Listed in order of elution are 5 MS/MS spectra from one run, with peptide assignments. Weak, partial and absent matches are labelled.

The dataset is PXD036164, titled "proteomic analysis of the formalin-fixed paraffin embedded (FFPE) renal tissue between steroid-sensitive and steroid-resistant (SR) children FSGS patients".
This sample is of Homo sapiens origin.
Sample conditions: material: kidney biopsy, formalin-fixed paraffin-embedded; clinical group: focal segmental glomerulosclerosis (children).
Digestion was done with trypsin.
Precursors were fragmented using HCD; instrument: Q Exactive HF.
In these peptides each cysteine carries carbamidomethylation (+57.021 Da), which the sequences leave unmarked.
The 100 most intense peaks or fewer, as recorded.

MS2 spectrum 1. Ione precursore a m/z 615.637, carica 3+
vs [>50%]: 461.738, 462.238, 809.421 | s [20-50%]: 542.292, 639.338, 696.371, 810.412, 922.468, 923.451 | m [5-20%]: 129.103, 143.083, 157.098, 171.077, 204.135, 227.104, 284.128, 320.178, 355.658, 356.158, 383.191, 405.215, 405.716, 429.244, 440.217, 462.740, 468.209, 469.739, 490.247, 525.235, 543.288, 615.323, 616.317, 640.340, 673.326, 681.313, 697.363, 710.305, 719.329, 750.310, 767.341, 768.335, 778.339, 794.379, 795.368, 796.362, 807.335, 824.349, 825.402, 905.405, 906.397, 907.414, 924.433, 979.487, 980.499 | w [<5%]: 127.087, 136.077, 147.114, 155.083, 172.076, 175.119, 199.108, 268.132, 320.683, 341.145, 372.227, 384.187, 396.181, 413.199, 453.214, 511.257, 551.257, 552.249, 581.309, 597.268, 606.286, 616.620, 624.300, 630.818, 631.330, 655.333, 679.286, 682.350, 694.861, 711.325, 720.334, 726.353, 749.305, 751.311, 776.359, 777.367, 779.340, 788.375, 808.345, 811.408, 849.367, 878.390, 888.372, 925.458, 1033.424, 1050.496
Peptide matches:
1) VGP[+15.9949]P[+15.9949]GPSGNAGP[+15.9949]P[+15.9949]GPP[+15.9949]GPAGK, probability 0.75
Peak labels: int. GP-CO at 127.09; a2 at 129.10; int. GP[+15.9949]-CO at 143.08; y1 at 147.11; int. GP at 155.08; b2 at 157.10; int. GP[+15.9949] at 171.08; int. P[+15.9949]P[+15.9949]-CO at 199.11; y2 at 204.14; int. P[+15.9949]P[+15.9949] at 227.10; int. P[+15.9949]GP at 268.13; int. GP[+15.9949]P[+15.9949] at 284.13; y7 2+ at 320.18; y7 2+ 13C at 320.68; int. GP[+15.9949]P[+15.9949]G at 341.15; int. PSGN at 356.16; y4 at 372.23; b4 at 383.19; y9 2+ at 405.22; y9 2+ 13C at 405.72; y5 at 429.24; b5 at 440.22; y10 2+ at 461.74; y10 2+ 13C at 462.24; y10 2+ 13C2 at 462.74; int. P[+15.9949]P[+15.9949]GPS at 468.21; y11 2+ at 490.25; int. P[+15.9949]P[+15.9949]GPSG at 525.24; y6 at 542.29; b7-H2O at 606.29; b7 at 624.30; b8 at 681.31; y8 at 696.37; b9-NH3 at 778.34; b9-NH3 13C at 779.34; y18 2+ at 788.38; b9 at 795.37; y9 at 809.42; b10-NH3 at 849.37; b11-H2O at 905.41; b11-NH3 at 906.40; y10 at 922.47; y11 at 979.49; y11 13C at 980.50

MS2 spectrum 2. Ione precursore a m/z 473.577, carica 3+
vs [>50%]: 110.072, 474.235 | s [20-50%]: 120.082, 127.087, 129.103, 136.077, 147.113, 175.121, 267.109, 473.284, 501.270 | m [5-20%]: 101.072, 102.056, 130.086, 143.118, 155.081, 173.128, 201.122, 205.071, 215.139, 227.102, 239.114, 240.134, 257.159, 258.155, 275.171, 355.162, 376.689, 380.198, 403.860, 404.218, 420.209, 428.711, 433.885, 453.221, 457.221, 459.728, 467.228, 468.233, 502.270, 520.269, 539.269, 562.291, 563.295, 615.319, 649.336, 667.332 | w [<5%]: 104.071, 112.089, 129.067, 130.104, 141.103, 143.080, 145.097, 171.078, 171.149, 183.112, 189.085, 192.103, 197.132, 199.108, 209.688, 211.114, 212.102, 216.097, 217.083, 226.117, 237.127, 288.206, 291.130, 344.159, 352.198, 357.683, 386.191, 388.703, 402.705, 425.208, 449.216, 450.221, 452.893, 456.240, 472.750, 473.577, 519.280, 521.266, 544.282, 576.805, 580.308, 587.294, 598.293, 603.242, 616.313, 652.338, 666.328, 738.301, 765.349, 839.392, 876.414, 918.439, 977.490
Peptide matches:
1) [+27.9949]-THLSLSHNPEQK, probability 0.75
2) T[+27.9949]HLSLSHNPEQK, probability 0.05
Peak labels (top candidate): imm(Q) at 101.07; a1 at 102.06; imm(H) at 110.07; y1-H2O at 129.10; y1-NH3 at 130.09; y1-H2O 13C at 130.10; y1 at 147.11; int. LS-CO at 173.13; int. LS-H2O at 183.11; int. PE-CO at 199.11; int. LS at 201.12; int. NP at 212.10; int. PE at 227.10; a2 at 239.11; y2-H2O at 257.16; b2 at 267.11; y2 at 275.17; a3 at 352.20; int. PEQ at 355.16; y6 2+ at 376.69; b3 at 380.20; b7 2+ at 402.71; y3 at 404.22; y7 2+ at 420.21; b4-H2O at 449.22; b8 2+ at 459.73; b4 at 467.23; b4 13C at 468.23; precursor 3+ at 473.58; y4 at 501.27; y4 13C at 502.27; y9 2+ at 520.27; b5-H2O at 562.29; y10 2+ at 576.81; b5 at 580.31; y5-NH3 at 598.29; y5 at 615.32; b6-H2O at 649.34; b6 at 667.33; y7 at 839.39; b8 at 918.44

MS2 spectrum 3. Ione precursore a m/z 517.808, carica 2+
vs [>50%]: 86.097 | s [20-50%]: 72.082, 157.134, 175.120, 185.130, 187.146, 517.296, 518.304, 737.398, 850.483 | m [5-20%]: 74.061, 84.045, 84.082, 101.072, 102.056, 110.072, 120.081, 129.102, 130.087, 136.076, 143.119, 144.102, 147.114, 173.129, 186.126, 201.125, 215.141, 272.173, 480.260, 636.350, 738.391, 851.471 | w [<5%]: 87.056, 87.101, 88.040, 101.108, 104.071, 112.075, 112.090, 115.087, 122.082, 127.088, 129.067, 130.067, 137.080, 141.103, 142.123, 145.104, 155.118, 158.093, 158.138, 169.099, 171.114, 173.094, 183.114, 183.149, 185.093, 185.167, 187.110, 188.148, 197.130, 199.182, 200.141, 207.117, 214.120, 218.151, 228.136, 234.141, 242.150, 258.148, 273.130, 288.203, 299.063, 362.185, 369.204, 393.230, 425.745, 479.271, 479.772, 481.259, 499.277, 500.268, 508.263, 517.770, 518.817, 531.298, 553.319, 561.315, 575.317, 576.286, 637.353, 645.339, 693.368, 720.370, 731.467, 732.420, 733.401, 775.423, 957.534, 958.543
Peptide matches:
1) AIITK[+27.9949]SFAR, probability 0.90
Calculated monoisotopic mass: 1033.5920 Da; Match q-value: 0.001
Peak labels: imm(T) at 74.06; imm(L/I) at 86.10; imm(L/I) 13C at 87.10; imm(F) at 120.08; a2 at 157.13; y1-NH3 at 158.09; a2 13C at 158.14; y1 at 175.12; b2 at 185.13; int. IT-CO at 187.15; int. IT-CO 13C at 188.15; int. IT-H2O at 197.13; int. IT at 215.14; int. TK[+27.9949] at 258.15; y6 2+ at 369.20; y3 at 393.23; y7 2+ at 425.75; y4 at 480.26; y4 13C at 481.26; y5 at 636.35; y5 13C at 637.35; y6-NH3 at 720.37; y6 at 737.40; y7 at 850.48

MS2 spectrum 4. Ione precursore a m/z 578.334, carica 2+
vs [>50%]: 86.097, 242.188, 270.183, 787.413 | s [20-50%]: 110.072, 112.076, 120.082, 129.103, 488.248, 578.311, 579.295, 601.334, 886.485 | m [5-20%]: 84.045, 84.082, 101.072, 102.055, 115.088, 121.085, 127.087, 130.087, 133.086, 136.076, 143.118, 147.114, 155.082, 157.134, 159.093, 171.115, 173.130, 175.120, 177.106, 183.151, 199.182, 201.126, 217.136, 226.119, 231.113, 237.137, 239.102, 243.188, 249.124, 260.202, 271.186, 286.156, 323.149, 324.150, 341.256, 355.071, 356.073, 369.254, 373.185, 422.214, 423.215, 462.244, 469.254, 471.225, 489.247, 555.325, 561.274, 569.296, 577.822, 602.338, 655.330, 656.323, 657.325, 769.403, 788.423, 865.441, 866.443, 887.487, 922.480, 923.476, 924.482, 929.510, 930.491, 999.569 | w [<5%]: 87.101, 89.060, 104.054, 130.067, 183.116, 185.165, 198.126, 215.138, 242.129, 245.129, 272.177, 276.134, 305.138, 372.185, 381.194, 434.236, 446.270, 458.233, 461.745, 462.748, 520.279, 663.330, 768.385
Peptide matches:
1) K[+27.9949]LVWIPSER, probability 0.90
Calculated monoisotopic mass: 1154.6448 Da
Peak labels: imm(E-H2O) at 84.05; imm(L/I) at 86.10; imm(L/I) 13C at 87.10; imm(E) at 102.06; a1 at 129.10; imm(W) at 159.09; y1 at 175.12; a2 at 242.19; b2 at 270.18; b2 13C at 271.19; y2-H2O at 286.16; a3 at 341.26; b3 at 369.25; y3-H2O at 373.19; y4-NH3 at 471.23; y4 at 488.25; y4 13C at 489.25; y5 at 601.33; y5 13C at 602.34; y6-H2O at 769.40; y6 at 787.41; y6 13C at 788.42; y7 at 886.49; y7 13C at 887.49; y8 at 999.57

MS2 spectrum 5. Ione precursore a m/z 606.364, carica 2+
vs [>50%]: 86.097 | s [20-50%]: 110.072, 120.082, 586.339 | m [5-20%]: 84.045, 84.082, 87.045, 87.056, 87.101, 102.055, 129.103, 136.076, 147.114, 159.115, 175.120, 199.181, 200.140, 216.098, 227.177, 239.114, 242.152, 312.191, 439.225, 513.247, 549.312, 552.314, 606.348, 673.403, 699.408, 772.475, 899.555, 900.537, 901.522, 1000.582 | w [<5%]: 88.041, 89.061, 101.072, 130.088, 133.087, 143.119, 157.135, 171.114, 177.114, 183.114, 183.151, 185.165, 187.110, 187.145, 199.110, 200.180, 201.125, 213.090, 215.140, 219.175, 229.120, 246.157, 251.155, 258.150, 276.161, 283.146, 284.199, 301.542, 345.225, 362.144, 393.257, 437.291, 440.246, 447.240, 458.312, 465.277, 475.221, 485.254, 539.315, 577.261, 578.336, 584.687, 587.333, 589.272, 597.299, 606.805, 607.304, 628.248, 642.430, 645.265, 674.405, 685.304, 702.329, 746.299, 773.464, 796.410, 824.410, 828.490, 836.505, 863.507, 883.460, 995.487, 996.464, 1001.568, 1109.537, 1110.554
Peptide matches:
1) [+27.9949]-AVIQVSQIVAR, probability 0.85
Calculated monoisotopic mass: 1210.7034 Da; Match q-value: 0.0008
Peak labels: imm(Q-NH3) at 84.05; imm(L/I) at 86.10; imm(L/I) 13C at 87.10; imm(Q) at 101.07; a2 at 171.11; y1 at 175.12; b2 at 199.11; y2 at 246.16; a3 at 284.20; b3 at 312.19; y3 at 345.23; b4 at 440.25; y4 at 458.31; b5 at 539.32; y6 at 673.40; y6 13C at 674.41; y7 at 772.48; y8 at 900.54